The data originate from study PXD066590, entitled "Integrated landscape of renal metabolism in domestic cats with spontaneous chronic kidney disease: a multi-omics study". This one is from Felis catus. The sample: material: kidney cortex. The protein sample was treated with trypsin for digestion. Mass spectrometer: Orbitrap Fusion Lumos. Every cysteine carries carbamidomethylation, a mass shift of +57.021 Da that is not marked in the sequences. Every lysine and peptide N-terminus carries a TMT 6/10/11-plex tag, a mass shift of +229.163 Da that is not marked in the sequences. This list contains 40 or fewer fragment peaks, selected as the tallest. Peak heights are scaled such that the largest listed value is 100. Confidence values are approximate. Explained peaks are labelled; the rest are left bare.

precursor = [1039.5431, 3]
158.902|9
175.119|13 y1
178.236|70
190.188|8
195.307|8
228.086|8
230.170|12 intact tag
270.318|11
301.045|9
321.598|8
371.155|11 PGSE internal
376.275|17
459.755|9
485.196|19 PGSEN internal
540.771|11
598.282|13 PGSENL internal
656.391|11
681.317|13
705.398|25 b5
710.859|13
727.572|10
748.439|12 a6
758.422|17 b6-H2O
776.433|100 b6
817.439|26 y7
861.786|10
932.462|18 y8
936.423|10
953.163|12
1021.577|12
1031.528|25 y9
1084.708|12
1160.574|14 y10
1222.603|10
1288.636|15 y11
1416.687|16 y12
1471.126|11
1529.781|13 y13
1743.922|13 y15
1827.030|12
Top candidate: SVTTSAPGSENLTLIQQEVDALEELSR [highly likely]
Molecular formula: C129[13C]4H223N34[15N]O50 | Bond coverage: 11 of 26 | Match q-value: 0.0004 | Protein: G protein-coupled receptor 89B (GPR89A, A0ABI7ZKZ9) | Species: Felis catus | Order taken from the database: S1-S5, P7-L12, T13-L14, A21-S26